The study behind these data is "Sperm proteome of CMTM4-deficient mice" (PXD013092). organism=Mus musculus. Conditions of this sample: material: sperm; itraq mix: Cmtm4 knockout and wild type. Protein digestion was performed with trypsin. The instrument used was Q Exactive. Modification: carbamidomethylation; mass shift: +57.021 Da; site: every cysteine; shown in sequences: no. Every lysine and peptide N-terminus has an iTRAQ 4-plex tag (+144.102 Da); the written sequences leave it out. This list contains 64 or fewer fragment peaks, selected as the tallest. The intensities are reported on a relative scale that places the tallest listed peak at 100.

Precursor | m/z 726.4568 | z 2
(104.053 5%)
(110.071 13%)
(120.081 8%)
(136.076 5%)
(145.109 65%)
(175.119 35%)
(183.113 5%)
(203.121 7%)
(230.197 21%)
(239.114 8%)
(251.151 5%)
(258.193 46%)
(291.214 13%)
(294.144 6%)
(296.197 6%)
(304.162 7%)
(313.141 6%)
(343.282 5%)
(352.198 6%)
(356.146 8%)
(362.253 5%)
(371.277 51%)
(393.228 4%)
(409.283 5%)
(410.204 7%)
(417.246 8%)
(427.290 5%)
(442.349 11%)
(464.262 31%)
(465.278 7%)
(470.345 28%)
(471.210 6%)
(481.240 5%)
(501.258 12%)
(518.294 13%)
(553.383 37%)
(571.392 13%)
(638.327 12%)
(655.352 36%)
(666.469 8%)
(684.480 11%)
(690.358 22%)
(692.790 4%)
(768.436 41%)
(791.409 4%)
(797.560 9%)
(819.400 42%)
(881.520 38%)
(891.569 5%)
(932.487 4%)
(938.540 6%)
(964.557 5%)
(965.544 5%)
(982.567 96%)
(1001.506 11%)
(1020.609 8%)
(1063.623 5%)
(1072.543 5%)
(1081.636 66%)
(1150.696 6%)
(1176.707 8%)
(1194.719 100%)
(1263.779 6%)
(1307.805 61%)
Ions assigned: 1194.719 y10 | 982.567 y8 | 1081.636 y9 | 145.109 cleaved tag | 371.277 b2 | 258.193 b1 | 768.436 y6 | 881.520 y7 | 553.383 b4-H2O | 655.352 y5 | 175.119 y1 | 470.345 b3 | 230.197 a1 | 518.294 y4 | 110.071 H immonium | 571.392 b4 | 638.327 y5-NH3 | 442.349 a3 | 684.480 b5 | 797.560 b6 | 666.469 b5-H2O | 417.246 y3 | 239.114 internal HT | 1176.707 y10-H2O | 304.162 y2 | 352.198 internal LHT | 343.282 a2 | 965.544 y8-NH3 | 481.240 internal HTLE | 964.557 y8-H2O | 1063.623 y9-H2O | 427.290 internal LVTL | 251.151 internal LH
Potential peptides:
1. ILVTLLHTLER (prob. 99%)
Chemical formula: C64[13C]3H118N17[15N]O17
Precursor error: -0.2 ppm
Measured neutral mass: 1450.899 Da